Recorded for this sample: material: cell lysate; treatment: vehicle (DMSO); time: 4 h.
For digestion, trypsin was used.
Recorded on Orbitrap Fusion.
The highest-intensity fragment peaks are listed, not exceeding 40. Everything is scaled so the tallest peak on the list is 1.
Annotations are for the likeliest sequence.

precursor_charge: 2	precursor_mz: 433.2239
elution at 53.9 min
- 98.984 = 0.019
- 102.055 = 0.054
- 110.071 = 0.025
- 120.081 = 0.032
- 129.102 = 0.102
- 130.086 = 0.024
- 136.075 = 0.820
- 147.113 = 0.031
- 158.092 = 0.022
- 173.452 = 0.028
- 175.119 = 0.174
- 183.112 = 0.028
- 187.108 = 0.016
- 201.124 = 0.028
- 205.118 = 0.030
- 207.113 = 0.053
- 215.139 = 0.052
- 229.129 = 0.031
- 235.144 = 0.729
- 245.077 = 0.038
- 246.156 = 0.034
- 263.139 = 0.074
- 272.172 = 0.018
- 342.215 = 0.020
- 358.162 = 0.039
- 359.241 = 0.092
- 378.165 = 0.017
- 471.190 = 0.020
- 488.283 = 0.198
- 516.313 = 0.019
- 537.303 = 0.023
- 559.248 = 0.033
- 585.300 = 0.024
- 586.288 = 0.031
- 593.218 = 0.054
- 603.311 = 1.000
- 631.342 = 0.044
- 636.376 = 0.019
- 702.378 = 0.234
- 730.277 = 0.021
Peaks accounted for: 102.055 (imm E), 136.075 (imm Y), 158.092 (y(1)-NH3), 175.119 (y(1)), 229.129 (y(2)-NH3), 235.144 (a(2)), 245.077 (int. DE), 246.156 (y(2)), 263.139 (b(2)), 342.215 (y(3)-NH3), 358.162 (int. DEL), 359.241 (y(3)), 378.165 (b(3)), 488.283 (y(4)), 585.300 (y(5)-H2O), 586.288 (y(5)-NH3), 603.311 (y(5)), 702.378 (y(6))
Proposed peptide: YVDELAR
Certainty: confident
Modifications: none | Theoretical neutral mass: 864.4341 Da | Matched intensity: 83% | Backbone bonds with an ion: 6 of 6 | Precursor neutral mass: 864.433 Da